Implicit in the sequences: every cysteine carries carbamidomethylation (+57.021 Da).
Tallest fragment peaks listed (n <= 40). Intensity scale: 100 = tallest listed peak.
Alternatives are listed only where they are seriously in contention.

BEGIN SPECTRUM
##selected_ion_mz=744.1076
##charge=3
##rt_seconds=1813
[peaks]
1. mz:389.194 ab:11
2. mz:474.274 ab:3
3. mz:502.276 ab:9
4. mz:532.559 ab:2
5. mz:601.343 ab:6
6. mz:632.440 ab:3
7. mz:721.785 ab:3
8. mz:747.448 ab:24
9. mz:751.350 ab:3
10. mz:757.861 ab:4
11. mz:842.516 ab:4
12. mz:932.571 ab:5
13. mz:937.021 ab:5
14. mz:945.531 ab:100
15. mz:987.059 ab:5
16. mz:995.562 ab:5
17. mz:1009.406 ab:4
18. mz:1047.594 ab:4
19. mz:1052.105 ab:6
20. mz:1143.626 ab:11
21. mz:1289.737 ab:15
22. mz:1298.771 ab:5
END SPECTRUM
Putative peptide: KLVPYQIVNKDGKPYIQVK (confidence 90%)
Formula: C105H172N26O27 | Theoretical neutral mass: 2229.2885 Da | Share of listed intensity explained: 71% | Bonds covered: 6 of 18 | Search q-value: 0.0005 | Observed mass: 2229.301 Da | Order not shown by the fragments: K1-V3, P4-I7, N9-K10, G12-K13, P14-K19
Interpreted peaks: y16++ at 945.531; y6 at 747.448; y11 at 1289.737; internal PYQIV at 601.343; y8 at 932.571; y16-NH3++ at 937.021; b11 at 1298.771; y9 at 1047.594; b7 at 842.516

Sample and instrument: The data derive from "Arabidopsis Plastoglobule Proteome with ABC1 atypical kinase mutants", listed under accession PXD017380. Derived from Arabidopsis thaliana. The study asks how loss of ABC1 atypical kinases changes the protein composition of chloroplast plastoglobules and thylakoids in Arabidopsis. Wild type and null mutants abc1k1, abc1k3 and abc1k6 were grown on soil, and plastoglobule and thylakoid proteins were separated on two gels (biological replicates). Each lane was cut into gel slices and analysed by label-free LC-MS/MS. Recorded for this sample: strain: Col-0; time: 2.5 weeks growth; medium: soil, 16 hour photoperiod. Protease for the digest: trypsin. Spectrometer: Q Exactive.